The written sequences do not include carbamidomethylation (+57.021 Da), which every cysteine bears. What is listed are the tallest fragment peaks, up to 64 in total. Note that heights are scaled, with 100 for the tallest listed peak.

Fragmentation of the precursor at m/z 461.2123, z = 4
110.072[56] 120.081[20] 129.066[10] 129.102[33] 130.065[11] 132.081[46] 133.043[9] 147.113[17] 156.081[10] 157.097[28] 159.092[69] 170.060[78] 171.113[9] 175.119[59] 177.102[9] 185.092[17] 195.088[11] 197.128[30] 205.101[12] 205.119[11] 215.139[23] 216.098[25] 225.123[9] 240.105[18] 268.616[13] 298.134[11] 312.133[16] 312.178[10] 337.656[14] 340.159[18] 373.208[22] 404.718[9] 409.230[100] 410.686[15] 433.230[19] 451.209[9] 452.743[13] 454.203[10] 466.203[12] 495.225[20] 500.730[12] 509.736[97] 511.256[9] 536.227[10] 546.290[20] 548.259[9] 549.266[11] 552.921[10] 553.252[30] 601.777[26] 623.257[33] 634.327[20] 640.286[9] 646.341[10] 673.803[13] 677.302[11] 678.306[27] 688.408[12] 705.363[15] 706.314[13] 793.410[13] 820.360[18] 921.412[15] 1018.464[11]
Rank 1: WATHGSPSPTNCHPHR
Probability correct: 0.99
PTMs: only the fixed ones
Elemental formula: C78H112N28O23S
Monoisotopic mass: 1840.8176 Da
Precursor error: +1.4 ppm
Bonds covered: 12 of 15
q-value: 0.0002
Neutral mass: 1840.820 Da
Fragment annotation: 175.119 -> y1 +R, 312.178 -> y2 +H, 409.230 -> y3 +P, 205.119 -> y3^2, 546.290 -> y4 +H, 706.314 -> y5 +C, 820.360 -> y6 +N, 410.686 -> y6^2, 1018.464 -> y8 +PT, 509.736 -> y8^2, 340.159 -> y8^3, 601.777 -> y10^2 +PS, 673.803 -> y12^2 +GS, 495.225 -> y13^3 +H, 553.252 -> b5, 640.286 -> b6 +S, 921.412 -> b9 +PSP, 500.730 -> y8-H2O^2, 157.097 -> int SP-CO, 185.092 -> int SP, 195.088 -> int HG, 216.098 -> int TN, 110.072 -> imm. H, 133.043 -> imm. C(cam), 159.092 -> imm. W

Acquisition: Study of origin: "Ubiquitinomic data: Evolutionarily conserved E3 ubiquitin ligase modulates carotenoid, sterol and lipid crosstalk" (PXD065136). In terms of species, the sample is from Phaffia rhodozyma. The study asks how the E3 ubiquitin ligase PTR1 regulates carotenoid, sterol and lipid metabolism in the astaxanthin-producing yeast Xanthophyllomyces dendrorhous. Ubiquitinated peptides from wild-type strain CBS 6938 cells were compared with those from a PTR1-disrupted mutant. Experimental condition: strain: CBS 6938; material: cells; time: 12 h culture; extract: K-ε-GG ubiquitin remnant peptide enrichment. Protein cleavage by trypsin. The mass spectrometer used was Q Exactive HF-X, with HCD as the fragmentation method.